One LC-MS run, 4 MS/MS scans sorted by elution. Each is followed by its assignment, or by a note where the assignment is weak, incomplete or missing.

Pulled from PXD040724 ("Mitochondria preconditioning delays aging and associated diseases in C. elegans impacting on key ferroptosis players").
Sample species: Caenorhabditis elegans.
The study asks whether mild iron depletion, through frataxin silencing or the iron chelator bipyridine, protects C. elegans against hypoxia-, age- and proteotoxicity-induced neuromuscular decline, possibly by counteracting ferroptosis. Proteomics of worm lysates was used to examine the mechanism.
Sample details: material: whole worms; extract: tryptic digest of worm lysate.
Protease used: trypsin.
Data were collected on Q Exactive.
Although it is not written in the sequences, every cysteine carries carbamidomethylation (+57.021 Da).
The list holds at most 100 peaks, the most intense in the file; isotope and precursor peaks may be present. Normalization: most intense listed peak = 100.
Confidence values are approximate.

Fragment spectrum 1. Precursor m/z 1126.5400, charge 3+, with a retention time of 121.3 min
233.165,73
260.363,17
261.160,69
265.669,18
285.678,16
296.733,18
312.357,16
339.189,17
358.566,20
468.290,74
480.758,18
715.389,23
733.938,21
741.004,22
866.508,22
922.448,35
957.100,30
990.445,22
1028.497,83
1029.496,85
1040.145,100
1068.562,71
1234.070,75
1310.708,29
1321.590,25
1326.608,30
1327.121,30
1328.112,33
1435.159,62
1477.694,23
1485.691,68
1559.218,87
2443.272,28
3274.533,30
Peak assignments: 468.290: y4; 866.508: y8; 1068.562: y10 +SD; 922.448: y16++; 1028.497: y18++ +PD; 1326.608: y24++; 261.160: b2 +FL; 1321.590: b12; 1559.218: b28++; 233.165: a2; 1327.121: y24++ iso1
Assignment: FLFTSESVSEGHPDKMCDQISDAVLDAHLK selected as M+1 - favoured, 80%; FLFTSESVSEGHPDKMCDQ[Deamidated]ISDAVLDAHLK - outside chance, 10%
Deamidation and a 13C precursor both add about 1 Da.
Protein's organism: Caenorhabditis elegans; Precursor neutral mass: 3376.598 Da (M+1 peak)

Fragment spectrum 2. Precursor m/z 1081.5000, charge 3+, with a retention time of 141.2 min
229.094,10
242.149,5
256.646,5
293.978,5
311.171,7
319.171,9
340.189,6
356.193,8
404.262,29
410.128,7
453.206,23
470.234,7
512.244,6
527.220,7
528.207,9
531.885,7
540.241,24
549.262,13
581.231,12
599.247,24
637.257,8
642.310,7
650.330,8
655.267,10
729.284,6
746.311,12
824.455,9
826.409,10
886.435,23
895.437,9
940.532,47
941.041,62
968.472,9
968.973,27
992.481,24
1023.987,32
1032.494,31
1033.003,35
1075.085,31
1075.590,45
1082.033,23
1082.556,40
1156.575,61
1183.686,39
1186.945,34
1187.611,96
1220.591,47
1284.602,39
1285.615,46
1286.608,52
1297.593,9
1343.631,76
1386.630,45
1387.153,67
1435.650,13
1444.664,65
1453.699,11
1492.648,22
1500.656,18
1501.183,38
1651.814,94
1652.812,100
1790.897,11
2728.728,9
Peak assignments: 319.171: y3 +GSR; 549.262: y5 +TE; 992.481: y9; 642.310: y12++ +YGA; 1453.699: y14 +GI; 1651.814: y16 +PT; 826.409: y16++; 968.472: y18++ +FH; 1032.494: y19++ +Q; 1285.615: y23++; 1386.630: y25++ +SD; 1500.656: y27++ +NN; 242.149: b3 +AGI; 356.193: b4 +N; 470.234: b5 +N; 886.435: y17-NH3++; 1023.987: y19-NH3++; 453.206: b5-NH3; 540.241: b6-NH3; 655.267: b7-NH3; 1435.650: b13-H2O; 968.973: y18++ iso1; 1033.003: y19++ iso1; 1652.812: y16 iso1
Assignment: AGINNSDMEFVQFHPTGIYGAGCLITEGSR selected as M+1 - uncertain, 40%; AGINN[Deamidated]SDMEFVQFHPTGIYGAGCLITEGSR - outside chance, 20%; AGINNSDMEFVQ[Deamidated]FHPTGIYGAGCLITEGSR - outside chance, 10%; AGIN[Deamidated]NSDMEFVQFHPTGIYGAGCLITEGSR - outside chance, 5%
Precursor neutral mass: 3241.478 Da (M+1 peak)

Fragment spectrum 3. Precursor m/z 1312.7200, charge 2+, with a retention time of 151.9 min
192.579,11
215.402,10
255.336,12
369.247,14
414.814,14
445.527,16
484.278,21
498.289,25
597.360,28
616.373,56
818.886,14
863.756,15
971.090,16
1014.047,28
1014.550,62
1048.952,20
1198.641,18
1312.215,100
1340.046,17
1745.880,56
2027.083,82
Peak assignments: 616.373: y5; 1745.880: y17; 2027.083: y20 +PLA; 1014.047: y20++; 498.289: b5; 597.360: b6 +V; 1312.215: precursor++; 369.247: int(LGVV); 1014.550: y20++ iso1
Assignment: LDLGVVPLAGTIGEGTTQGLDKLAER selected as M+1 - uncertain, 60%
Precursor neutral mass: 2623.425 Da (M+1 peak)

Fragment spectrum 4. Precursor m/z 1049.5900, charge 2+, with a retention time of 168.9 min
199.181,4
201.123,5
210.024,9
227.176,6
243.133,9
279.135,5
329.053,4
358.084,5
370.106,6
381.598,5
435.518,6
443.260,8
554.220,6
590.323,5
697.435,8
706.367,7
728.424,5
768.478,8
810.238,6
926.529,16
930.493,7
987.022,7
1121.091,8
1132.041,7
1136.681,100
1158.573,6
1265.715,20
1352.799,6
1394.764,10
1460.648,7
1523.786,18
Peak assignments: 697.435: y7; 768.478: y8 +A; 926.529: y10 +GT; 1136.681: y12 +PL; 1265.715: y13 +E; 1394.764: y14 +E; 1523.786: y15 +E; 227.176: b2 +LI; 443.260: b4-H2O; 199.181: a2; 201.123: int(SL); 243.133: int(LE)
Assignment: LIFSLEEEPLGTAGPLALAR selected as M+1 - probable, 90%
Protein's organism: Caenorhabditis elegans; Precursor neutral mass: 2097.165 Da (M+1 peak)